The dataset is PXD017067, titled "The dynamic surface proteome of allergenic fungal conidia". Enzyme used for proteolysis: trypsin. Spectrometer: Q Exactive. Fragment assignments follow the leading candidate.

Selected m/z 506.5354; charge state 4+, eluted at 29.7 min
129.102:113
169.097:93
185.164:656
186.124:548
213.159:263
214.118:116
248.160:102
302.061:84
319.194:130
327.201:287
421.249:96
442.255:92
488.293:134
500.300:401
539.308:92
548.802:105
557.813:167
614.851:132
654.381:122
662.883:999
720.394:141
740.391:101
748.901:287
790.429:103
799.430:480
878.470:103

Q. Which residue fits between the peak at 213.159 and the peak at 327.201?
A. The gap comes to 114.042. The residue that fits is asparagine (N), residue mass 114.043.

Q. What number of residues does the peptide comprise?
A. It contains 19 residues.

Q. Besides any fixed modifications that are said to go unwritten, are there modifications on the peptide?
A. Nope.

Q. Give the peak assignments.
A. 662.883 -> y12^2, 185.164 -> a2, 186.124 -> internal VN-CO, 799.430 -> y15^2, 500.300 -> y9^2, 327.201 -> b3, 748.901 -> y14^2, 213.159 -> b2, 557.813 -> y10^2, 720.394 -> y13^2, 319.194 -> y3, 214.118 -> internal VN, 129.102 -> y1-H2O, 548.802 -> y10-H2O^2, 790.429 -> y15-H2O^2, 248.160 -> y2, 740.391 -> y14-NH3^2, 442.255 -> y12^3

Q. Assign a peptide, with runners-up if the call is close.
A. IVNVTGDPIDERGPIKATK
Reliability: 99%

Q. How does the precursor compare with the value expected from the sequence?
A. The calculated value is m/z 506.5350, and the resulting error is +0.8 ppm.

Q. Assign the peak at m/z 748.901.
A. m/z 748.901 is labelled y14^2, which refers to the last 14 residues (GDPIDERGPIKATK), charge 2+.

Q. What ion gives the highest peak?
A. m/z 662.883 is labelled y12^2, which refers to the last 12 residues (PIDERGPIKATK), charge 2+.